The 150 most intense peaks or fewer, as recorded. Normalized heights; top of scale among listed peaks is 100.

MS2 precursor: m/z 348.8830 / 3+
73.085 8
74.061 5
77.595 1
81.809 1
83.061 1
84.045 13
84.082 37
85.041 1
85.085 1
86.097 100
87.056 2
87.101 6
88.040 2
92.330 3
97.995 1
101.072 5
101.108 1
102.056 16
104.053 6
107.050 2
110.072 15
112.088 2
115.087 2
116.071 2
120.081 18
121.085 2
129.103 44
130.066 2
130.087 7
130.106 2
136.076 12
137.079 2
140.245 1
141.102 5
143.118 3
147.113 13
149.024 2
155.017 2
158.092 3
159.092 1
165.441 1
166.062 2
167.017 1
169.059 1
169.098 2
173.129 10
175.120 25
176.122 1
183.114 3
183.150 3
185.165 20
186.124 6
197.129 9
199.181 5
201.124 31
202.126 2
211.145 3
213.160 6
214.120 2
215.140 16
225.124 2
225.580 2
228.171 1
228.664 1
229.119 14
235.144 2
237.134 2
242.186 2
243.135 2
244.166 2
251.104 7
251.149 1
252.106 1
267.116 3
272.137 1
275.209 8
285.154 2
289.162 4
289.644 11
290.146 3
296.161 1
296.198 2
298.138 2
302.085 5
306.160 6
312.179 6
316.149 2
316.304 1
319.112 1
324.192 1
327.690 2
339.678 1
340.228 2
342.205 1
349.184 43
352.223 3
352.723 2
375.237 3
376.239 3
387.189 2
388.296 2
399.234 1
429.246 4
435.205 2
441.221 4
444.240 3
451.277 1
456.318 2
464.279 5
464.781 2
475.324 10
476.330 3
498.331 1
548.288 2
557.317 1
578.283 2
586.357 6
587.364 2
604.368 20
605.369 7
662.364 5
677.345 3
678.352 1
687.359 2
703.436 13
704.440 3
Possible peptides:
- VELVESLKK	near certain, 99%
Modifications: none | Chemical formula: C47H85N11O15 | Error: +4.3 ppm | Share of listed intensity explained: 50% | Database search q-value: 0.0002 | Protein match: Lipid droplet-regulating VLDL assembly factor AUP1 (Aup1, P70295) | Protein positions: 136-144 | Organism: Mus musculus
Peak annotations:
- 86.097: imm(L/I)
- 129.103: y1-H2O
- 84.082: imm(K-NH3)
- 201.124: a2
- 604.368: y5
- 102.056: imm(E)
- 229.119: b2
- 703.436: y6
- 84.045: imm(E-H2O)
- 147.113: y1
- 475.324: y4
- 275.209: y2
- 605.369: y5 13C
- 130.087: y1-NH3
- 586.357: y5-H2O
- 87.101: imm(L/I) 13C
- 74.061: y1^2
- 464.279: y8-H2O^2
- 352.223: y6^2
- 476.330: y4 13C
- 704.440: y6 13C
- 130.106: y1-H2O 13C
- 352.723: y6^2 13C
- 316.149: int VES
- 464.781: y8-H2O^2 13C
- 388.296: y3
- 202.126: a2 13C
- 298.138: int VES-H2O
- 587.364: y5-H2O 13C
- 324.192: b3-H2O
- 342.205: b3
- 101.108: imm(K)
- 85.085: imm(K-NH3) 13C

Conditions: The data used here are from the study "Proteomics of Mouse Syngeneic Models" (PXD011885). Sample: Mus musculus. Enzymatic digestion was performed using trypsin. Instrument: Q Exactive, HCD.